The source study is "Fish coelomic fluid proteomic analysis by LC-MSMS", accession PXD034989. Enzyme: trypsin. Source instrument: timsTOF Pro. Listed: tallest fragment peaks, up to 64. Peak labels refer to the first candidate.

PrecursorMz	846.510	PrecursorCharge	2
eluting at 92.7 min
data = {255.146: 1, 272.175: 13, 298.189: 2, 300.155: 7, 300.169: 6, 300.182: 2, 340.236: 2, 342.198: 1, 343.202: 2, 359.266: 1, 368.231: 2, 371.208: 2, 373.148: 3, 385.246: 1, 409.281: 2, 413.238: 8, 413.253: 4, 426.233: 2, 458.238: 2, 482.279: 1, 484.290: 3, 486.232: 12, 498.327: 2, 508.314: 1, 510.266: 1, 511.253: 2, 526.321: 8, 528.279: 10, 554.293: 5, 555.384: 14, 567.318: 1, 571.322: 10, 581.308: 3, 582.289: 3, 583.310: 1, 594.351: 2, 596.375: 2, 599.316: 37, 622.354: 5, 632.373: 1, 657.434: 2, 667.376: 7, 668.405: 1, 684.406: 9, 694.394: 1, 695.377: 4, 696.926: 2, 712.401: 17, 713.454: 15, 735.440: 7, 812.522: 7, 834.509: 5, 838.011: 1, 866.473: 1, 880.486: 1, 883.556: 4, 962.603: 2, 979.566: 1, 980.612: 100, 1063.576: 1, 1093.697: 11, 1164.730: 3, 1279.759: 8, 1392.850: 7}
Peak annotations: 359.27 = y3 | 555.38 = y5 | 713.45 = y7 | 812.52 = y8 | 883.56 = y9 | 980.61 = y10 | 1093.70 = y11 | 1164.73 = y12 | 1279.76 = y13 | 1392.85 = y14 | 696.93 = y14 2+ | 300.17 = b2 | 413.25 = b3 | 528.28 = b4 | 599.32 = b5 | 712.40 = b6 | 880.49 = b8 | 979.57 = b9 | 962.60 = y10-H2O | 510.27 = b4-H2O | 581.31 = b5-H2O | 694.39 = b6-H2O | 272.18 = a2 | 571.32 = a5 | 684.41 = a6 | 300.16 = int(LDA) | 409.28 = int(PVIV) | 413.24 = int(ILDA) | 426.23 = int(PAVGT)
Candidate: WILDALPAVGTPVIVK (0.99)
Calculated mass: 1691.0022 Da | Share of listed intensity explained: 75% | Precursor neutral mass: 1691.005 Da